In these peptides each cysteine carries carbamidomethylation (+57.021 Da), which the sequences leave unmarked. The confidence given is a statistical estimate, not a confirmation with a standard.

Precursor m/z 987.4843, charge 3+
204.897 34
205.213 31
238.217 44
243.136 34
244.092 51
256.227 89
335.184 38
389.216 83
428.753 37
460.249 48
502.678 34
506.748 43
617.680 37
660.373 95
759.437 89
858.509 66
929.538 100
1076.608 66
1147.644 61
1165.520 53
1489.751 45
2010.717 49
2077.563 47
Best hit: SASLEASQIDYYEINEAFAVVSLANQK
Match confidence: high
Next best: none
Elemental formula: C131H202N32O46
Calculated monoisotopic mass: 2959.4451 Da
Precursor error: -4.7 ppm
Explained intensity: 59%
Protein match: Acetyl-CoA acetyltransferase, cytosolic 1 (AACT1, Q5XMB8)
Position in protein: 314-340
Neutral mass: 2959.431 Da
Annotated peaks:
m/z 389.216: y3
m/z 460.249: y4
m/z 660.373: y6
m/z 759.437: y7
m/z 858.509: y8
m/z 929.538: y9
m/z 1076.608: y10
m/z 1147.644: y11
m/z 1165.520: b11
m/z 243.136: internal LE
m/z 244.092: internal NE

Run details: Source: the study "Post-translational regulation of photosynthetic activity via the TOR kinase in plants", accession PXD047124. The origin of the sample is Nicotiana benthamiana. Cleaved with trypsin. Instrument used: Q Exactive. Fragmentation used: HCD.